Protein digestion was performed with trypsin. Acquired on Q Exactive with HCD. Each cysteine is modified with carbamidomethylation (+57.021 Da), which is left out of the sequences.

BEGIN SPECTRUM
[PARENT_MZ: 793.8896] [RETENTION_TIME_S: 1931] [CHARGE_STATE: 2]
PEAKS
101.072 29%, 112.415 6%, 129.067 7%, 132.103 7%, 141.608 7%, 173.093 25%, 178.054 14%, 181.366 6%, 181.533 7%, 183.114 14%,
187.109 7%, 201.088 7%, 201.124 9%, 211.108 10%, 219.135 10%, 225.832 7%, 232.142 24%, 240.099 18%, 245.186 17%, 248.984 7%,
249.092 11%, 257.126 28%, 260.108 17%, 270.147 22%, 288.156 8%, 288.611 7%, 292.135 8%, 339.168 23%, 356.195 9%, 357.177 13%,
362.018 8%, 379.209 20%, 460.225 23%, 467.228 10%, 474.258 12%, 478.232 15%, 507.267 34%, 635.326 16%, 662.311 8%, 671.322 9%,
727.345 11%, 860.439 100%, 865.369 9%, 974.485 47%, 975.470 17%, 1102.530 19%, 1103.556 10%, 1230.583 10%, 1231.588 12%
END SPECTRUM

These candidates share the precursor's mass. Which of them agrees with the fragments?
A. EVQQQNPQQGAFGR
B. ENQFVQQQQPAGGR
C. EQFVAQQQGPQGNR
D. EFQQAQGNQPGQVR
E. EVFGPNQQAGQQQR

A.

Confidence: confident
Marked peaks: [(101.072, "Imm-Q"), (129.067, "int(GA)"), (201.124, "a2"), (211.108, "b2-H2O"), (232.142, "y2"), (257.126, "int(QQ)"), (339.168, "b3-H2O"), (356.195, "int(VQQ)"), (357.177, "b3"), (379.209, "y3"), (467.228, "b4-H2O"), (507.267, "y5"), (635.326, "y6"), (671.322, "y12-NH3++"), (727.345, "b6"), (860.439, "y8"), (974.485, "y9"), (1102.530, "y10"), (1230.583, "y11"), (1231.588, "y11 isotope")]